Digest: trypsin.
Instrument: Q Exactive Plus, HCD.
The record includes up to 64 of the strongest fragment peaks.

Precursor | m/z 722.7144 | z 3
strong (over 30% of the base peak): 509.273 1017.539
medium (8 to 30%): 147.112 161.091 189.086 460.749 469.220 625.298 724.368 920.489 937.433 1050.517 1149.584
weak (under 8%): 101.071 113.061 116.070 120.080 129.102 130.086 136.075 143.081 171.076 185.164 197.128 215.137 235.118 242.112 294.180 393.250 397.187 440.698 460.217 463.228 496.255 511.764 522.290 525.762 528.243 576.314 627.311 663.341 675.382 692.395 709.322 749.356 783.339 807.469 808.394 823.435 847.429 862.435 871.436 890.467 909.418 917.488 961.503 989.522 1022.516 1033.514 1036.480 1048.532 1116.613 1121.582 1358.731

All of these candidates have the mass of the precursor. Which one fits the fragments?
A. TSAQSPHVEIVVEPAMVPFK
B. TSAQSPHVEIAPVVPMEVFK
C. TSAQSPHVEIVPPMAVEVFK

Candidate C, TSAQSPHVEIVPPMAVEVFK. The counts of b and y ions that match are 15 for A, 15 for B and 22 for C.

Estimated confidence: very strong, 99%
Annotated peaks:
  147.112 y1
  294.180 y2
  393.250 y3
  197.128 y3²⁺
  522.290 y4
  692.395 y6
  823.435 y7
  920.489 y8
  460.749 y8²⁺
  1017.539 y9
  509.273 y9²⁺
  1116.613 y10
  1358.731 y12
  989.522 y18²⁺
  189.086 b2
  709.322 b7
  808.394 b8
  937.433 b9
  469.220 b9²⁺
  1050.517 b10
  525.762 b10²⁺
  1149.584 b11
  129.102 y1-H2O
  130.086 y1-NH3
  171.076 b2-H2O
  242.112 b3-H2O
  460.217 b9-H2O²⁺
  663.341 b13-H2O²⁺
  161.091 a2
  1022.516 a10
  235.118 int PH
  397.187 int PPMA
  463.228 int PHVE
  496.255 int PPMAV
  528.243 int PMAVE
  576.314 int PHVEI
  625.298 int PPMAVE
  627.311 int PMAVEV
  675.382 int PHVEIV
  101.071 immonium Q
  120.080 immonium F